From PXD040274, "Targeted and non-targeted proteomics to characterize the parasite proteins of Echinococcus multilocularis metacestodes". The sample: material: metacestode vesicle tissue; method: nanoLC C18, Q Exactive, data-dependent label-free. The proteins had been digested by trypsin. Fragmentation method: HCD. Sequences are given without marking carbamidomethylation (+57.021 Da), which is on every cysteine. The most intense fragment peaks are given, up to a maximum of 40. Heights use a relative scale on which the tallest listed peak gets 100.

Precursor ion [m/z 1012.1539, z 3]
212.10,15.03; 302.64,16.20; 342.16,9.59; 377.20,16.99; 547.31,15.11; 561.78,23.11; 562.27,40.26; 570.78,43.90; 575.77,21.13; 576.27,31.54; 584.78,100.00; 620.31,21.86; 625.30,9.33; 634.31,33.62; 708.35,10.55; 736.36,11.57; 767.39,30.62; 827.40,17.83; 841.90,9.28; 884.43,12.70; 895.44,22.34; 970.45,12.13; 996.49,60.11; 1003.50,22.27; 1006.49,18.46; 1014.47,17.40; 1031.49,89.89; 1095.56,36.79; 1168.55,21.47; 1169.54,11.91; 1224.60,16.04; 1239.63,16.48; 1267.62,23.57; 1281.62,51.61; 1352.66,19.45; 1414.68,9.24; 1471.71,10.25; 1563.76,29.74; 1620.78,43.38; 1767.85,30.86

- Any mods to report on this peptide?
  No modifications to list.

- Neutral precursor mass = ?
  The calculation (m/z − 1.00728) × 3 returns 3033.440 Da.

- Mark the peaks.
  377.20 y3+ +AMR
547.31 y5+ +AV
767.39 y7+ +GY
895.44 y8+ +Q
996.49 y9+ +T
1095.56 y10+ +V
1224.60 y11+ +E
1281.62 y12+ +G
1352.66 y13+ +A
1563.76 y15+ +PN
1620.78 y16+ +G
1767.85 y17+ +F
827.40 b7+
884.43 b8+ +G
1031.49 b9+ +F
1168.55 b10+ +H
584.78 b10++
1267.62 b11+ +V
634.31 b11++
1414.68 b12+ +F
1471.71 b13+ +G
736.36 b13++
841.90 b15++ +PN
970.45 b18++ +AGE
1014.47 b9-NH3+
575.77 b10-H2O++
576.27 b10-NH3++
625.30 b11-H2O++
1003.50 a9+
1239.63 a11+
1006.49 p-NH3+++
212.10 PN internal
342.16 GFH internal

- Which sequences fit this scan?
  QDDNRVVGFHVFGPNAGEVTQGYAVAMR
How sure: 0.99

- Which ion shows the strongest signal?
  The signal at m/z 584.78 corresponds to b10++, namely the first 10 residues (QDDNRVVGFH), charge 2+.

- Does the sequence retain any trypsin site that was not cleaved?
  1: after R5.

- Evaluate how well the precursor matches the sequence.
  Compared with the calculated m/z (1012.1578), the error amounts to -3.8 ppm.

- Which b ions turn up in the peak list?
  b7, b8, b9, b10, b11, b12, b13, b15 and b18.